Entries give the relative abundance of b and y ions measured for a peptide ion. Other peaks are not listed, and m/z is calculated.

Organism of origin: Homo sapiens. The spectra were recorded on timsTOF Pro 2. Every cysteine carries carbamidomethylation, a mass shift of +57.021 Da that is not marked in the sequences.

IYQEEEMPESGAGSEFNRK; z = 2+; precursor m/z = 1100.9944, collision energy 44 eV
564.33 97 y4
663.30 79 b5
792.34 77 b6
923.38 78 b7
1149.48 64 b9
1278.61 41 y12
1409.65 100 y13

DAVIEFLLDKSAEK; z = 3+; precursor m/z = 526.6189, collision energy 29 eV
286.14 59 b3
347.19 69 y3
525.80 41 y9 2+
562.32 36 y5
590.32 51 y10 2+
646.86 33 y11 2+
651.85 30 b12 2+
677.35 56 y6
696.39 52 y12 2+
788.42 41 b7
790.43 100 y7
903.51 33 y8
1050.58 11 y9
1179.63 15 y10
1302.69 20 b12

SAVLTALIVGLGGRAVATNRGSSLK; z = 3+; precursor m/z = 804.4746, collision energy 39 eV
258.14 51 b3
472.28 58 b5
543.31 58 b6
656.40 41 b7
687.38 58 y14 2+
690.42 43 b15 2+
772.44 84 y16 2+
821.97 5 y17 2+
862.47 42 y8
868.55 40 b9
878.51 44 y18 2+
933.51 16 y9
970.57 31 y20 2+
1021.10 39 y21 2+
1038.66 25 b11
1076.61 32 b23 2+
1077.64 100 y22 2+

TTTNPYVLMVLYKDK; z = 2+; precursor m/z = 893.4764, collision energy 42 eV
390.23 30 y3
418.19 44 b4
515.25 100 b5
553.30 58 y4
666.38 48 y5
678.31 35 b6
765.45 64 y6
777.38 78 b7
896.49 73 y7
1009.58 52 y8
1021.50 63 b9
1108.64 63 y9
1120.57 43 b10
1233.65 75 b11
1271.71 47 y10
1368.76 94 y11

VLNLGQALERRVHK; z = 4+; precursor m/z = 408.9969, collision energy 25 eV
504.81 74 y8 2+
568.84 100 y9 2+
597.35 77 y10 2+
653.89 93 y11 2+
710.91 68 y12 2+
809.49 83 b8

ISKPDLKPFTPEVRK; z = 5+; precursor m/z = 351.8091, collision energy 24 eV
201.12 61 b2
402.28 89 y3
531.32 66 y4
551.32 63 y9 2+
628.38 91 y5
729.43 53 y6
973.55 100 y8

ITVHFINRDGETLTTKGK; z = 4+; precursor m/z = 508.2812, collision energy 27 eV
332.23 35 y3
433.28 50 y4
451.27 41 b4
534.32 100 y5
598.33 22 b5
603.33 87 y11 2+
641.83 37 b11 2+
647.41 64 y6
660.35 62 y12 2+
692.35 71 b12 2+
716.89 39 y13 2+
748.90 64 b13 2+
790.43 56 y14 2+
1049.55 22 y10
1383.70 25 b12

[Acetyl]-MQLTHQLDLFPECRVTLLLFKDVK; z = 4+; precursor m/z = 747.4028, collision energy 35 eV
246.18 41 y2
302.12 24 b2
361.21 100 y3
375.23 86 y6 2+
415.20 72 b3
489.30 50 y4
505.24 8 b8 2+
516.25 49 b4
561.78 77 b9 2+
635.32 60 b10 2+
636.37 53 y5
653.31 20 b5
666.42 18 y11 2+
749.46 42 y6
781.37 80 b6
810.96 73 y13 2+
859.49 73 y14 2+
862.54 15 y7
894.45 51 b7
933.02 32 y15 2+
955.97 66 b15 2+
989.56 51 y16 2+
1009.48 72 b8
1047.08 48 y17 2+
1063.03 73 b17 2+
1103.62 42 y18 2+
1119.57 77 b18 2+
1122.56 81 b9
1167.65 54 y19 2+
1176.12 46 b19 2+
1269.63 64 b10

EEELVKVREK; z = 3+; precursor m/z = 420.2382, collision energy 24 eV
266.17 44 y4 2+
330.21 22 y5 2+
379.75 34 y6 2+
388.14 34 b3
414.23 100 b7 2+
432.26 21 y3
436.29 49 y7 2+
492.28 39 b8 2+
500.81 12 y8 2+
531.32 40 y4
556.80 39 b9 2+
565.33 25 y9 2+
659.42 33 y5
758.49 36 y6
827.45 33 b7
871.57 20 y7

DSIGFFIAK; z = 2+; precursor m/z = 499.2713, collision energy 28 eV
331.23 49 y3
625.37 53 y5
682.39 100 y6
795.48 63 y7
882.51 38 y8

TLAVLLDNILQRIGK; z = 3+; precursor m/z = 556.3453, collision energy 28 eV
385.24 39 b4
471.30 70 y8 2+
473.32 28 y4
585.35 43 y10 2+
601.38 27 y5
641.90 100 y11 2+
691.43 54 y12 2+
714.46 20 y6
726.95 84 y13 2+
732.45 47 b13 2+
783.49 37 y14 2+
827.55 9 y7
941.59 32 y8
1056.62 15 y9
1066.65 18 b10

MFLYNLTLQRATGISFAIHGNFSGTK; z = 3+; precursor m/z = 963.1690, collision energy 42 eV
279.12 38 b2
392.20 26 b3
424.21 45 y8 2+
539.28 27 y5
555.26 35 b4
633.32 38 y12 2+
710.35 41 y7
726.89 4 b12 2+
782.39 31 b6
804.41 36 y16 2+
811.94 30 b14 2+
847.41 23 y8
855.46 31 b15 2+
883.44 32 b7
960.49 100 y9
964.51 49 b17 2+
996.52 33 b8
1021.05 33 b18 2+
1053.56 56 y20 2+
1089.58 25 b19 2+
1110.10 31 y21 2+
1167.12 24 y22 2+
1248.65 24 b22 2+
1248.65 46 y23 2+
1265.63 29 y12
1280.68 4 b10
1305.20 40 y24 2+
1378.73 28 y25 2+
1435.73 31 y14

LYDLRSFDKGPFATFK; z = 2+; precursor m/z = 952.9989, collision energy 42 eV
466.27 79 y4
767.41 56 y7
895.50 25 y8
1010.49 78 b8
1010.53 70 y9
1195.61 65 b10
1510.77 100 b13

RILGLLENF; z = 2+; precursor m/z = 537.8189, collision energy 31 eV
270.19 14 b2
280.13 19 y2
383.28 10 b3
440.30 10 b4
553.38 100 b5
666.47 62 b6
795.51 33 b7
805.45 12 y7
909.55 41 b8